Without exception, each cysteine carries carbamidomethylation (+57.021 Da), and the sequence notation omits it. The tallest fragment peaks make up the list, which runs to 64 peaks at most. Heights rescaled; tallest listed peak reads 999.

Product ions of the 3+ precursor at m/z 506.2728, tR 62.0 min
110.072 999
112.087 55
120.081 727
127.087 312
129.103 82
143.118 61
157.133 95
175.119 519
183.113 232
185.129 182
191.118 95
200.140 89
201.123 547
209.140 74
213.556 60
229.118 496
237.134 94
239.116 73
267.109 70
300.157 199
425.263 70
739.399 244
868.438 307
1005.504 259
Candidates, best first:
  LDLAVHEAGWHLR | 0.99
Elemental formula: C69H105N21O18 | Error: +1.3 ppm | Bond coverage: 6 of 12 | Residues the ladder does not order: L1-D2, L3-V5, A8-W10, H11-L12
Peaks accounted for: 175.119 is y1; 425.263 is y3; 739.399 is y6; 868.438 is y7; 1005.504 is y8; 229.118 is b2; 201.123 is a2; 157.133 is int LA-28; 185.129 is int LA; 209.140 is int VH-28; 237.134 is int VH; 239.116 is int HE-28; 267.109 is int HE; 300.157 is int DLA; 110.072 is imm H; 112.087 is imm R-17

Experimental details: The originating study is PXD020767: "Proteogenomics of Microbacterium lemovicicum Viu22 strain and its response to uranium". Source organism: Microbacterium sp. LEw-1055. Shotgun proteomics of the bacterium Microbacterium lemovicicum Viu22 exposed to 10 µM uranyl nitrate versus an untreated control, sampled at 30 min, 4 h and 24 h. Proteins were identified against a database derived from the strain's complete genome. The sample: strain: Viu22. Proteolysis: trypsin. Acquisition instrument: Q Exactive HF.